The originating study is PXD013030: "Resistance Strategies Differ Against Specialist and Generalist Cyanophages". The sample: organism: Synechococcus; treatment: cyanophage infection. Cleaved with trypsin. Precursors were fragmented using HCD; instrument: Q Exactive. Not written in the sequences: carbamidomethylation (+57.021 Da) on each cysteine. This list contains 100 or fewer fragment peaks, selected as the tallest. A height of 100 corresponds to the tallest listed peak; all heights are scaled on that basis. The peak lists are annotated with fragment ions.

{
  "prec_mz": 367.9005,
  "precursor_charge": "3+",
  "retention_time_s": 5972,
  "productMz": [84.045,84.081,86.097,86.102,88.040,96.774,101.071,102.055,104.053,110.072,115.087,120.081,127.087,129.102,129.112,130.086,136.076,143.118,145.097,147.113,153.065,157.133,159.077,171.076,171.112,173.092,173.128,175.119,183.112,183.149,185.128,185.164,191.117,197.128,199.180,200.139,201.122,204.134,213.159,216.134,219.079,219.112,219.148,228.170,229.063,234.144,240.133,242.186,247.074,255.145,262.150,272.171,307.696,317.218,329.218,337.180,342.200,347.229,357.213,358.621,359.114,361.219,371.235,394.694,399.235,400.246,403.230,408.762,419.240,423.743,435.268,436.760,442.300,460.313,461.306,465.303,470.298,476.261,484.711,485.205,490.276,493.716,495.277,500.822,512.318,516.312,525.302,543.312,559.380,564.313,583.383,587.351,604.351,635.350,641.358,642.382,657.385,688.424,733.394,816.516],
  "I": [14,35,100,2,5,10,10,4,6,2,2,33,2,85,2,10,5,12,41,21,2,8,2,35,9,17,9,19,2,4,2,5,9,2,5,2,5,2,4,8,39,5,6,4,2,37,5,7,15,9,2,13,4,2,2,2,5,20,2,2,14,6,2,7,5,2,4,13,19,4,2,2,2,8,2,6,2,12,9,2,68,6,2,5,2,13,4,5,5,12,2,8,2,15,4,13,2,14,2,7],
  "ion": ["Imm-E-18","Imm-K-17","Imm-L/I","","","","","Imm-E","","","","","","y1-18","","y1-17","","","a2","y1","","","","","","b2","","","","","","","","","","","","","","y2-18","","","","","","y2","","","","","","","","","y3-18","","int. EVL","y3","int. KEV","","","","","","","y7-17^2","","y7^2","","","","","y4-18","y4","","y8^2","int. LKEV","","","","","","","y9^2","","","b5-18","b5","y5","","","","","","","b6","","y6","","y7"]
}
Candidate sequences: {"TALKEVLISK": 0.99}
Formula: C50H92N12O15
Precursor mass error: -0.8 ppm
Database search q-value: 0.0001
Observed mass: 1100.680 Da
Order not shown by the fragments: none